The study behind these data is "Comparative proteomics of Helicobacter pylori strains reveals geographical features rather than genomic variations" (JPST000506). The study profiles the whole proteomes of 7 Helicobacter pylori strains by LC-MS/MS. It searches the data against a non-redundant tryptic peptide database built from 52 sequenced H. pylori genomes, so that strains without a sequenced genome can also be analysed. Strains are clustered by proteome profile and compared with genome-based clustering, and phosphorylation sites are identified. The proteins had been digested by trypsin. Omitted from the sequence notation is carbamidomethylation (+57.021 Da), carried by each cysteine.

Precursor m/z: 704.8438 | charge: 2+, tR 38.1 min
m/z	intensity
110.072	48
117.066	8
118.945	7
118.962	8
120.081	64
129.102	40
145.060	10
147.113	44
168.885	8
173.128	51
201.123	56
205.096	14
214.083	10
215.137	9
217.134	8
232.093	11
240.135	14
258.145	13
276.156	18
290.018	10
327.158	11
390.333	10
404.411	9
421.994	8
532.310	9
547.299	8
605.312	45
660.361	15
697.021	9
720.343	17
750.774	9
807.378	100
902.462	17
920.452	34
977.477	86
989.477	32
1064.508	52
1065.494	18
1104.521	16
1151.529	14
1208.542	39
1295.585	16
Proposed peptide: ISGSSGLSDSEIEK, probability 0.99
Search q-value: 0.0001; Protein's organism: Helicobacter pylori; Precursor neutral mass: 1407.673 Da
Assigned peaks:
ion	m/z
y7	807.38
y9	977.48
b2	201.12
y10	1064.51
a2	173.13
y5	605.31
y1	147.11
y1-H2O	129.10
y12	1208.54
y8	920.45
y2	276.16
y6	720.34
y8-H2O	902.46
y13	1295.59
b3-H2O	240.14
y11	1151.53
b3	258.15
internal-SGS	232.09
internal-SGS-H2O	214.08
internal-SG	145.06
internal-SG-CO	117.07